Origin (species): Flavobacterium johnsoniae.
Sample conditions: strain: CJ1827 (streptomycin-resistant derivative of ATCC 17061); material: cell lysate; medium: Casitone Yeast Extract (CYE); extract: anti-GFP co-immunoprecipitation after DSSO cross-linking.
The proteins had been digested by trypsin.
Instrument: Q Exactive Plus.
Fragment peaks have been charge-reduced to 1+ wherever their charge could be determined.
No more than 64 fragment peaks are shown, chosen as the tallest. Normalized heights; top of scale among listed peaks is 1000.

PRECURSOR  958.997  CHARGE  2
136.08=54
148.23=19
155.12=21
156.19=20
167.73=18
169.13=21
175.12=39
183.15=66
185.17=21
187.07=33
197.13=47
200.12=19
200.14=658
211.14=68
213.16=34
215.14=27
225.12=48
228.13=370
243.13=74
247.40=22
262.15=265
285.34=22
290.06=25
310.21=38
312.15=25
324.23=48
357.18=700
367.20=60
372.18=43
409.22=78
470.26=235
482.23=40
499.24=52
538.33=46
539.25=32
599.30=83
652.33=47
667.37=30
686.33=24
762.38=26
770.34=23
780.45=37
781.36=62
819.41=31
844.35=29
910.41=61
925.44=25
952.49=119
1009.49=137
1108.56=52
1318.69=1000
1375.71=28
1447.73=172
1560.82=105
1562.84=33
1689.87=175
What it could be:
1. [Carbamidomethyl]-AVELEPLVVEELGDYGK, probability 0.70
Measured neutral mass: 1915.979 Da
Fragment annotation:
136.08=54 = imm(Y)
148.23=19 = n/a
155.12=21 = n/a
156.19=20 = n/a
167.73=18 = n/a
169.13=21 = n/a
175.12=39 = n/a
183.15=66 = internal-PL-28
185.17=21 = internal-LV-28
187.07=33 = n/a
197.13=47 = n/a
200.12=19 = n/a
200.14=658 = a2
211.14=68 = internal-PL
213.16=34 = internal-LV
215.14=27 = internal-EL-28
225.12=48 = internal-EL-18
228.13=370 = b2
243.13=74 = internal-EL
247.40=22 = n/a
262.15=265 = n/a
285.34=22 = n/a
290.06=25 = n/a
310.21=38 = internal-PLV
312.15=25 = n/a
324.23=48 = n/a
357.18=700 = b3
367.20=60 = y3
372.18=43 = internal-ELE
409.22=78 = n/a
470.26=235 = b4
482.23=40 = y4
499.24=52 = n/a
538.33=46 = internal-PLVVE
539.25=32 = y5
599.30=83 = b5
652.33=47 = y6
667.37=30 = internal-PLVVEE
686.33=24 = n/a
762.38=26 = n/a
770.34=23 = n/a
780.45=37 = n/a
781.36=62 = y7
819.41=31 = n/a
844.35=29 = n/a
910.41=61 = y8
925.44=25 = n/a
952.49=119 = n/a
1009.49=137 = y9
1108.56=52 = y10
1318.69=1000 = y12
1375.71=28 = n/a
1447.73=172 = y13
1560.82=105 = y14
1562.84=33 = n/a
1689.87=175 = y15